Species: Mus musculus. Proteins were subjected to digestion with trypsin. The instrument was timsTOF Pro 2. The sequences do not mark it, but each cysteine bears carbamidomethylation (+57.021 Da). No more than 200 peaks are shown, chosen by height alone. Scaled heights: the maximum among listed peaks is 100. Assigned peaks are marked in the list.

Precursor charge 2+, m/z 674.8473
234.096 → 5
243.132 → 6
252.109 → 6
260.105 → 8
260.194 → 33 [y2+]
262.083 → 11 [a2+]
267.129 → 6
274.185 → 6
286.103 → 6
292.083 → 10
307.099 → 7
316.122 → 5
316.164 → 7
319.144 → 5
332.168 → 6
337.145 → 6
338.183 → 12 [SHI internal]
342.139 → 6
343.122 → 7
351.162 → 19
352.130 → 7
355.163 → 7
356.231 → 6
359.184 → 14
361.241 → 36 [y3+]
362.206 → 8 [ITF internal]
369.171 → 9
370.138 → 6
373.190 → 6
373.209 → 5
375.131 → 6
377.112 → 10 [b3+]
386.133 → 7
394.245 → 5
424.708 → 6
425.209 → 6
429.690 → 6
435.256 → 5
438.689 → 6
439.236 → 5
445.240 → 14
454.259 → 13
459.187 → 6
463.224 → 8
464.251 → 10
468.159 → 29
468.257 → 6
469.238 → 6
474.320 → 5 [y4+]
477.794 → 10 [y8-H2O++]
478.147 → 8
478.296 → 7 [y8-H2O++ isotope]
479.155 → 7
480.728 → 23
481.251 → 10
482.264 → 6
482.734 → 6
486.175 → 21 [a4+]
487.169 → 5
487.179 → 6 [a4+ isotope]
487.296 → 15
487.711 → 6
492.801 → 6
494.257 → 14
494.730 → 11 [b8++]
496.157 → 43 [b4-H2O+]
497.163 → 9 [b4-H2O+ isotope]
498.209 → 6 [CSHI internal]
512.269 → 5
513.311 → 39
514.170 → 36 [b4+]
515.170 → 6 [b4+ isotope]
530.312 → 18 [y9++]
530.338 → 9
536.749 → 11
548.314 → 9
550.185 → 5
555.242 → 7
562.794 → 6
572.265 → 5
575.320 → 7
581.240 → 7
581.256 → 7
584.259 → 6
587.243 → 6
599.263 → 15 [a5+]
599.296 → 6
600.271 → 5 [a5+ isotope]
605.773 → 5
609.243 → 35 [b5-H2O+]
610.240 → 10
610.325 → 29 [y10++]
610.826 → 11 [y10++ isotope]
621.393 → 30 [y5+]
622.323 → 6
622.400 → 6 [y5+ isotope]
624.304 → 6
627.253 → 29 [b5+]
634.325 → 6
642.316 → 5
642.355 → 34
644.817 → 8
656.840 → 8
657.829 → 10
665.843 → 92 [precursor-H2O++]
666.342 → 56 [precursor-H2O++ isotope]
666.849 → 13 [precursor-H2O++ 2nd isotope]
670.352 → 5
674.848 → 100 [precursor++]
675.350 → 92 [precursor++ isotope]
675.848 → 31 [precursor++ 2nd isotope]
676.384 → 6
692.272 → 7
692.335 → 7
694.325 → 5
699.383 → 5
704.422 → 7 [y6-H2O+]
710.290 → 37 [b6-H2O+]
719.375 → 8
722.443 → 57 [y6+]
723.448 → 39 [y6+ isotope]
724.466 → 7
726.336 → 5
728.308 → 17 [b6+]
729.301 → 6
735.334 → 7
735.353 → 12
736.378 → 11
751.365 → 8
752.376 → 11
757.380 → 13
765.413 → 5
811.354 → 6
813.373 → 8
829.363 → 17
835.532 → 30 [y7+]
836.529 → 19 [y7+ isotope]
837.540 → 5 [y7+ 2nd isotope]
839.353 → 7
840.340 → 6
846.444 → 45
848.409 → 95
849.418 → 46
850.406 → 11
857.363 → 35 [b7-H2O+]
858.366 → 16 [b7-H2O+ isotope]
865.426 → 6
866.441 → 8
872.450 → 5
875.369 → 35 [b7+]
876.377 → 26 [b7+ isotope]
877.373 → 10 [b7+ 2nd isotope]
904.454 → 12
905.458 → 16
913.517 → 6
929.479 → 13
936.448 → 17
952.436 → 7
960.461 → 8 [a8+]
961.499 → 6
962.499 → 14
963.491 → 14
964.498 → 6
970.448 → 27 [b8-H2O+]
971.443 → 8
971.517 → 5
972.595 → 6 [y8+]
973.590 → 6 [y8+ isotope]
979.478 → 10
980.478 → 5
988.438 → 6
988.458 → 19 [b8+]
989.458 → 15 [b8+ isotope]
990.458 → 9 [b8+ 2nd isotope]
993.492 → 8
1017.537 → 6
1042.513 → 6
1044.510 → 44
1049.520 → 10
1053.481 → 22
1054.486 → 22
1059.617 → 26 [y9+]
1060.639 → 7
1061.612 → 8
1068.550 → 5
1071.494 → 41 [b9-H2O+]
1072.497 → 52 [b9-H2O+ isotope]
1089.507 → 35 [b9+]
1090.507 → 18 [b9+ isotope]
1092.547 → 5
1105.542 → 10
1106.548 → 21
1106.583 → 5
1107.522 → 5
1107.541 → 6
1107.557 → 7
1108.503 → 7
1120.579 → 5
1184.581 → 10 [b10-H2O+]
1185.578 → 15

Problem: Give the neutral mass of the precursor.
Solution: The expression (m/z − 1.00728) × 2 evaluates to 1347.680 Da.

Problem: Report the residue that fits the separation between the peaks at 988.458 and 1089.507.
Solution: It works out to 101.049, which fits threonine (T) (residue mass 101.048).

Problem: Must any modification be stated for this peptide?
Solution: None.

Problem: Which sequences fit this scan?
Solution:
1. ECSHITFLTIK	near certain
Looks chimeric with: ELGSLPQEAFEK, charge 2, m/z 674.34; its peaks: b2+ (243.132); y4+ (494.257); y6+ (751.365); y7+ (848.409); y8+ (961.499); y10+ (1105.542)